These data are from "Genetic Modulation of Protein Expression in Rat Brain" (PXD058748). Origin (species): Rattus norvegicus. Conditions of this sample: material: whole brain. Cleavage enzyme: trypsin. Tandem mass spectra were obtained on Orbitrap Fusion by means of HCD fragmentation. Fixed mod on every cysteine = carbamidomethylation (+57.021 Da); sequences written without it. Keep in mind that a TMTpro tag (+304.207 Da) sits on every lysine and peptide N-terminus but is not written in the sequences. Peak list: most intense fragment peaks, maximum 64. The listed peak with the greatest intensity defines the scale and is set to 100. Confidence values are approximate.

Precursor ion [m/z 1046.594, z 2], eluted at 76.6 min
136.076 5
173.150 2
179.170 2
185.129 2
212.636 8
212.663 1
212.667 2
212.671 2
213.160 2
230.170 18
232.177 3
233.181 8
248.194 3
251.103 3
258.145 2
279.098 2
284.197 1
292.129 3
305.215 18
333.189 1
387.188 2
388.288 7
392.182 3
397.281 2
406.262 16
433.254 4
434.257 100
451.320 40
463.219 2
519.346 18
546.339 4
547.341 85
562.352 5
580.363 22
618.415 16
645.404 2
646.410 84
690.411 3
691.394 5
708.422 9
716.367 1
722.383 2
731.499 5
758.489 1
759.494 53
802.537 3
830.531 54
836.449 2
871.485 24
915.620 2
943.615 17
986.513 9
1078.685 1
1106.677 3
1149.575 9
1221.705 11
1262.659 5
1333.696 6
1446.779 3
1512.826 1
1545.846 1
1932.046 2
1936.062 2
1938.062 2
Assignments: 451.320 is y1 +K, 580.363 is y2 +E, 708.422 is y3 +Q, 871.485 is y4 +Y, 986.513 is y5 +D, 1149.575 is y6 +Y, 1262.659 is y7 +L, 1333.696 is y8 +A, 1446.779 is y9 +L, 1545.846 is y10 +V, 434.257 is b1 +E, 547.341 is b2 +L, 646.410 is b3 +V, 759.494 is b4 +L, 830.531 is b5 +A, 943.615 is b6 +L, 1106.677 is b7 +Y, 1221.705 is b8 +D, 1512.826 is b10 +YQ, 562.352 is y2-H2O, 690.411 is y3-H2O, 691.394 is y3-NH3, 406.262 is a1, 519.346 is a2, 618.415 is a3, 731.499 is a4, 802.537 is a5, 915.620 is a6, 1078.685 is a7, 185.129 is internal-LA, 213.160 is internal-LV, 251.103 is internal-YD-CO, 279.098 is internal-YD, 284.197 is internal-VLA, 292.129 is internal-YQ, 392.182 is internal-LYD, 397.281 is internal-LVLA, 463.219 is internal-ALYD, 136.076 is imm Y, 305.215 is tag ion
Top hit: ELVLALYDYQEK [0.99]
PTMs: only the fixed ones
Molecular formula: C85[13C]14H156N16[15N]4O28
Theoretical neutral mass: 2091.1749 Da
Matched intensity: 89%
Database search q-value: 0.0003
Observed mass: 2091.173 Da
Order not fixed by the main ion series: none